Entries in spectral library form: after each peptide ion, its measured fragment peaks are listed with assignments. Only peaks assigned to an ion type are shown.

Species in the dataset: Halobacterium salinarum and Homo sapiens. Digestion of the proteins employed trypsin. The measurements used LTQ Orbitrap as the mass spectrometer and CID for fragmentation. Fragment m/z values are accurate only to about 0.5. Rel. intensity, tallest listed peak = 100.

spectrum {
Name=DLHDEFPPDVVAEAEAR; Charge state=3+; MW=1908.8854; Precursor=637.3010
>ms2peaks
246.0|16 = y2; 373.1|7 = y7^2; 375.2|28 = y3; 427.5|5 = b7^2; 446.2|47 = y4;
447.2|5 = y4 M+1; 476.2|5 = b8^2; 533.6|7 = b9^2; 575.2|75 = y5; 576.2|16 = y5 M+1;
577.3|45 = y11^2; 583.2|100 = b10^2; 623.9|30 = b11-18^2; 646.2|46 = y6; 647.3|7 = y6 M+1;
659.3|10 = b12-18^2; 668.3|91 = b12^2; 727.3|21 = y7-18; 732.8|85 = b13^2; 745.3|37 = y7;
746.3|8 = y7 M+1; 757.2|28 = b6; 768.3|61 = b14^2; 832.8|35 = b15^2; 844.5|7 = y8;
868.5|30 = b16^2; 1056.3|5 = y10; 1066.2|7 = b9; 1165.4|18 = b10
}
Confidence: firm, 99%

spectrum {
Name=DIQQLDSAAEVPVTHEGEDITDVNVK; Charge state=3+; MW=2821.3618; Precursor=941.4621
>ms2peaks
357.0|3 = b3; 459.3|3 = y4; 485.1|5 = b4; 581.1|5 = b5-17; 598.2|13 = b5;
599.2|3 = b5 M+1; 713.1|2 = b6; 800.1|3 = b7; 826.9|100 = y15^2; 853.2|5 = b8-18;
865.4|28 = y24^3; 871.2|10 = b8; 872.1|3 = b8 M+1; 876.5|33 = y16^2; 903.3|6 = y8;
976.4|31 = y18^2; 1011.9|12 = y19^2; 1055.4|17 = y20^2; 1071.3|11 = b10; 1072.3|6 = b10 M+1;
1074.3|5 = b20^2; 1113.5|53 = y21^2; 1152.3|7 = b11-18; 1169.5|22 = y22^2; 1170.2|55 = b11;
1171.4|13 = b11 M+1; 1232.2|3 = b23^2; 1233.8|25 = y23^2; 1297.7|7 = y24^2
}
Confidence: firm, 99%